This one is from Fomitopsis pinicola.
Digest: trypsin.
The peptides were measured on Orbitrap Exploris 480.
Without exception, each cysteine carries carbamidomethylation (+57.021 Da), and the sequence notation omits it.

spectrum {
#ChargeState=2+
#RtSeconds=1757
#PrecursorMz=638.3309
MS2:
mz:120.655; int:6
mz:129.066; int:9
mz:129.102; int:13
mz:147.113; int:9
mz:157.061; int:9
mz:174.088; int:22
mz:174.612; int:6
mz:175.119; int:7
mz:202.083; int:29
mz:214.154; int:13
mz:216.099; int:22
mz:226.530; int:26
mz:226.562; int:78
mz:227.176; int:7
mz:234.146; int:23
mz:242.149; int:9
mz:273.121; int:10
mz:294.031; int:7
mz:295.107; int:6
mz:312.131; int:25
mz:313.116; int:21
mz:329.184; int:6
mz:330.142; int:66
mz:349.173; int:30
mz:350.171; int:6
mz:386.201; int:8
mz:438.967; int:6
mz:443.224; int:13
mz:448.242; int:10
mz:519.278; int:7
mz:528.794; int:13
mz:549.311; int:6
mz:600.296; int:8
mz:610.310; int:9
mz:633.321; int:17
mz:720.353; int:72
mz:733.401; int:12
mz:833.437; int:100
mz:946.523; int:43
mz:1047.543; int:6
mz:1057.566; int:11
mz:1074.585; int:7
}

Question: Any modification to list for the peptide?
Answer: No, none to report.

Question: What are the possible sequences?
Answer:
1. NSQILSNAVDSK (confident, 99%)

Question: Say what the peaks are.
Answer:
129.102 y1-H2O
147.113 y1
174.088 a2
202.083 b2
214.154 internal QI-CO
216.099 internal SQ
227.176 internal IL
234.146 y2
242.149 internal QI
273.121 internal SNA
312.131 b3-H2O
313.116 b3-NH3
329.184 internal SQI
330.142 b3
349.173 y3
443.224 b4
448.242 y4
519.278 y5
528.794 y10-H2O 2+
633.321 y6
720.353 y7
833.437 y8
946.523 y9
1074.585 y10